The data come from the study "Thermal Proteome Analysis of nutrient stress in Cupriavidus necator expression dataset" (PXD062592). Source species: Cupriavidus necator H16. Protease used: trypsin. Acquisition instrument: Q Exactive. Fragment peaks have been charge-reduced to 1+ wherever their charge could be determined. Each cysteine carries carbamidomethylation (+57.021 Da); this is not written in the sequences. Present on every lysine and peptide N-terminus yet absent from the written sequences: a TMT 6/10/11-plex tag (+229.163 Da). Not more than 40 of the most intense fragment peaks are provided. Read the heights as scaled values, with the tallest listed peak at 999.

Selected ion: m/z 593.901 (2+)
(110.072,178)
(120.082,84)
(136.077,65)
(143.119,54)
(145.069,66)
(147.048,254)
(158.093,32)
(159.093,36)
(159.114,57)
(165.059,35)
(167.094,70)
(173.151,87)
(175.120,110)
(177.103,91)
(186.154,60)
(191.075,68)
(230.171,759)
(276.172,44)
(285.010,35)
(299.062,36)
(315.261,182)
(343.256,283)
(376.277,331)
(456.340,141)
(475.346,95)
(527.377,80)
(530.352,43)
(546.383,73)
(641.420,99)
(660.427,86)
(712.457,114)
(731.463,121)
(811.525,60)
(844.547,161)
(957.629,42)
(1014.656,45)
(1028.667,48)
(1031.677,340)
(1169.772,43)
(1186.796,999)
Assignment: ILANAVK
Chance of being right: 70%
Other contenders: LLANAVK [30%]
Measured neutral mass: 1185.787 Da
Fragment annotation, assuming the first: 1186.796: precursor+ | 230.171: whole tag | 376.277: y1+ | 343.256: b1+ | 315.261: a1+ | 844.547: y6+ | 456.340: b2+ | 731.463: y5+ | 712.457: b5+ | 641.420: b4+ | 475.346: y2+ | 660.427: y4+ | 527.377: b3+ | 546.383: y3+ | 811.525: b6+